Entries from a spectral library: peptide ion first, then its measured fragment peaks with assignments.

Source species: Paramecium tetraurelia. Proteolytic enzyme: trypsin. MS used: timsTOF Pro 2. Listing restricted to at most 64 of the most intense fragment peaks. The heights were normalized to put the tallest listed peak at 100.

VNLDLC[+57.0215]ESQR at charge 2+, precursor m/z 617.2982
862.451, 100
86.097, 78 (Imm-L/I)
975.520, 54
932.481, 54
215.138, 45
761.394, 39
240.097, 38
201.086, 34
258.107, 32
920.462, 30
129.066, 30
1020.467, 30 (y8)
907.385, 28 (y7)
204.134, 27
831.426, 24
129.102, 24
679.280, 23 (y5)
199.143, 22
792.361, 22 (y6)
214.118, 22 (b2)
171.148, 21
660.355, 21
147.112, 19
102.055, 19 (Imm-E)
173.092, 19
716.407, 18
201.122, 17
300.154, 16
130.086, 14
262.139, 14
197.128, 14
531.310, 12
833.434, 11
989.517, 11
631.368, 11
645.371, 10
832.419, 9
762.413, 9
147.076, 8
292.164, 8
1117.470, 8 (y9-NH3)
454.226, 7
193.096, 7
361.207, 7
97.474, 7
1039.047, 7
353.179, 7
739.986, 6
600.268, 6
231.096, 6
325.185, 6
223.587, 6
390.211, 5 (y3)
241.081, 5
243.132, 5
326.167, 5
303.176, 5 (y2)
225.123, 5
195.076, 5
470.220, 5
308.159, 5
185.091, 5
317.217, 5
207.765, 4
Estimated confidence: confident

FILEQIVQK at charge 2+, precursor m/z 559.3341
233.164, 100 (a2)
120.081, 77 (Imm-F)
857.506, 62 (y7)
86.097, 43 (Imm-L/I)
261.159, 26 (b2)
191.118, 18
744.426, 13 (b6)
374.242, 12 (b3)
371.191, 11 (internal-LEQ)
460.954, 10
147.113, 9 (y1)
388.840, 9
478.966, 8
778.348, 8
1059.878, 7
931.637, 7
484.279, 7
275.173, 7 (y2)
230.113, 7
762.778, 7
598.350, 7 (y5-NH3)
357.131, 6
119.081, 6
315.203, 6
197.128, 6
294.180, 5
214.278, 5
318.726, 5
130.086, 5 (y1-NH3)
258.144, 5 (y2-NH3)
183.829, 4
101.071, 4 (Imm-Q)
136.075, 4
Estimated confidence: confident

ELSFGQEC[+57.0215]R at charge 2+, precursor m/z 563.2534
384.916, 100
649.272, 85 (y5)
883.376, 59 (y7)
215.139, 57 (a2)
86.097, 52 (Imm-L/I)
402.925, 49
120.081, 46 (Imm-F)
464.881, 40
796.348, 38 (y6)
366.909, 31
129.103, 19
207.113, 12
482.894, 12
136.076, 10
632.244, 10 (y5-NH3)
894.791, 10
779.033, 10
175.119, 9 (y1)
84.081, 9
187.107, 8
84.045, 8 (Imm-E-H2O)
312.152, 8 (b3-H2O)
147.113, 7
102.055, 7 (a1)
101.072, 7 (Imm-Q)
464.951, 7
557.183, 7
197.127, 7
243.134, 6 (b2)
262.125, 6
294.144, 5
299.871, 5
Estimated confidence: fairly confident

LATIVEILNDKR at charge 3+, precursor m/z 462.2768
359.027, 100
887.488, 62 (y7)
429.086, 57
986.558, 53 (y8)
187.143, 48 (internal-TI-CO)
303.213, 46 (y2)
645.367, 43 (y5)
157.133, 34 (a2)
758.448, 34 (y6)
532.283, 28 (y4)
185.128, 26 (b2)
215.139, 25 (internal-TI)
229.117, 20 (internal-VE)
201.123, 14 (internal-VE-CO)
493.783, 9 (y8++)
1155.941, 8
185.164, 8
268.163, 8 (b3-H2O)
175.118, 7 (y1)
286.176, 7 (b3)
629.573, 5
443.247, 5 (internal-TIVE)
120.081, 5
167.055, 5
341.016, 5
240.171, 4
383.496, 4
197.128, 4 (internal-TI-H2O)
169.133, 4
263.313, 4
152.330, 4
Estimated confidence: confident